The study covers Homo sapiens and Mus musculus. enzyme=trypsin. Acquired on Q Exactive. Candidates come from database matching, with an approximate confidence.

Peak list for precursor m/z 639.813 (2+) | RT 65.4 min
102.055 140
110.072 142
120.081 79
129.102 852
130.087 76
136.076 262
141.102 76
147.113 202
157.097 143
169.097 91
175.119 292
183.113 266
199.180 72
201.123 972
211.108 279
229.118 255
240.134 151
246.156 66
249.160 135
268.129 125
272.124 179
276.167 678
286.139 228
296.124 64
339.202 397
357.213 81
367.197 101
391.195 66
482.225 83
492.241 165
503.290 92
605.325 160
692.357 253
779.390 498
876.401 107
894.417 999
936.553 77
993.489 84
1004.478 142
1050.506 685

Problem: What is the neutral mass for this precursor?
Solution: 1277.611 Da, which is the difference m/z − 1.00728 multiplied by 2.

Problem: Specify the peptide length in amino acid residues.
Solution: 12 amino acid residues.

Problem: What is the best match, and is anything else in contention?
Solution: EVGVDSSLTDTR (prob. 99%)

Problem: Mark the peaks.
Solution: a1 (102.055), VG-CO internal (129.102), VG internal (157.097), y1 (175.119), a2 (201.123), b2-H2O (211.108), b2 (229.118), b3-H2O (268.129), GVD internal (272.124), y2 (276.167), b3 (286.139), b4-H2O (367.197), y3 (391.195), b5-H2O (482.225), y4 (492.241), y5 (605.325), y6 (692.357), y7 (779.390), y8-H2O (876.401), y8 (894.417), y9 (993.489), y10 (1050.506)

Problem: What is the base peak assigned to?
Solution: The ion y8 accounts for m/z 894.417: the last 8 residues (DSSLTDTR), charge 1+.

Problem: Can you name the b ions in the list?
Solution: b2 and b3.